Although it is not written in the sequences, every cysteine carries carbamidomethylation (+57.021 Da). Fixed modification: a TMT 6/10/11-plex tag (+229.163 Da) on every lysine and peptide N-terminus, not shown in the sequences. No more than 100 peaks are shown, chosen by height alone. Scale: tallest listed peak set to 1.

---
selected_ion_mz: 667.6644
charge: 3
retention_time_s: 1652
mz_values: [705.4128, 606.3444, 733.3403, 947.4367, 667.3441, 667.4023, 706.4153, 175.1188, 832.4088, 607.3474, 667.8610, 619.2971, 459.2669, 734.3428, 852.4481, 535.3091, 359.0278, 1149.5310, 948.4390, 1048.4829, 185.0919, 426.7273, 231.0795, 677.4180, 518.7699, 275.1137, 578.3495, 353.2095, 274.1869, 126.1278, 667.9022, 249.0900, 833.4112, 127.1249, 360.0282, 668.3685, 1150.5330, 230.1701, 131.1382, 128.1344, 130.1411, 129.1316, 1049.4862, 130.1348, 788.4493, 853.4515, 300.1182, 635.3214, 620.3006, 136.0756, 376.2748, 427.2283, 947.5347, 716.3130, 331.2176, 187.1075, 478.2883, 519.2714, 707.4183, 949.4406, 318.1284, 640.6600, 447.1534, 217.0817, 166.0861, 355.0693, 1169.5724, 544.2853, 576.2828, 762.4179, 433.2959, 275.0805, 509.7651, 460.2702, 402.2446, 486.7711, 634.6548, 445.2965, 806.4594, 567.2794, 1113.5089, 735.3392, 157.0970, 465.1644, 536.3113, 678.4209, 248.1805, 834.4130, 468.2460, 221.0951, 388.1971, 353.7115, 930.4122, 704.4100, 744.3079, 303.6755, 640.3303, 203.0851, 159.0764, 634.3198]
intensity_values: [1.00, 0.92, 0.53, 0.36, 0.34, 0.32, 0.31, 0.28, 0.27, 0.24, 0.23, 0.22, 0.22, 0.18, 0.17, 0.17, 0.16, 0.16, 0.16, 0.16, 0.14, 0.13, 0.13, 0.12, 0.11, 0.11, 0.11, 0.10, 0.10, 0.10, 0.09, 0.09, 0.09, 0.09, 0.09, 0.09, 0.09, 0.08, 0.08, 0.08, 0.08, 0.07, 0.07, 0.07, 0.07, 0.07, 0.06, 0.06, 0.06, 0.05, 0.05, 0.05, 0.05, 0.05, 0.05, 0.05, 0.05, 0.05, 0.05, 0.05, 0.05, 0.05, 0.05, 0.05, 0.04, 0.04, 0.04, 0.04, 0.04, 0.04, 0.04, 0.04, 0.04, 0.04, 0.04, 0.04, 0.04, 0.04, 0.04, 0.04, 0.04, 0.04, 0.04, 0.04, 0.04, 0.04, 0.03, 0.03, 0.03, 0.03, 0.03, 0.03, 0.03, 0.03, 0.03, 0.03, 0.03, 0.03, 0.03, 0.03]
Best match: TFGAVM(+15.99)TTDVNCGQVR
Match confidence: high, 99%
Share of listed intensity explained: 70%; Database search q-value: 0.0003; Protein: Type I-C CRISPR-associated protein Cas7/Csd2 (cas7c, A0ABX6NI78); Protein positions: 118-133; Species: Oceanidesulfovibrio marinus; Precursor neutral mass: 1999.971 Da; Residues the ladder does not order: none
Ion assignments:
  175.1188 y1
  274.1869 y2
  402.2446 y3
  459.2669 y4
  619.2971 y5
  733.3403 y6
  832.4088 y7
  947.4367 y8
  1048.4829 y9
  1149.5310 y10
  331.2176 b1
  478.2883 b2
  535.3091 b3
  606.3444 b4
  705.4128 b5
  852.4481 b6
  1169.5724 b9
  716.3130 y6-NH3
  930.4122 y8-NH3
  788.4493 b6-CH4SO
  578.3495 a4
  677.4180 a5
  217.0817 int(TD)
  221.0951 int(M(+15.99)T-CO)
  231.0795 int(M(+15.99)T-H2O)
  249.0900 int(M(+15.99)T)
  275.0805 int(NC)
  300.1182 int(TTD-H2O)
  318.1284 int(TTD)
  465.1644 int(M(+15.99)TTD)
  230.1701 tag ion
  126.1278 reporter ion
  127.1249 reporter ion
  128.1344 reporter ion
  129.1316 reporter ion
  130.1348 reporter ion
  130.1411 reporter ion
  131.1382 reporter ion
  460.2702 y4 isotope
  536.3113 b3 isotope
  607.3474 b4 isotope
  620.3006 y5 isotope
  678.4209 a5 isotope
  706.4153 b5 isotope
  707.4183 b5 2nd isotope
  734.3428 y6 isotope
  833.4112 y7 isotope
  834.4130 y7 2nd isotope
  853.4515 b6 isotope
  948.4390 y8 isotope
  949.4406 y8 2nd isotope
  1049.4862 y9 isotope
  1150.5330 y10 isotope

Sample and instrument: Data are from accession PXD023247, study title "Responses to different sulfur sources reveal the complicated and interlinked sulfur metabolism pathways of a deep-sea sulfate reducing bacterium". Sampled organism(s): Oceanidesulfovibrio marinus. Recorded for this sample: run type: fraction series; strain: CS1; material: cells. Enzymatic digestion was performed using trypsin. Acquisition: HCD on Q Exactive Plus.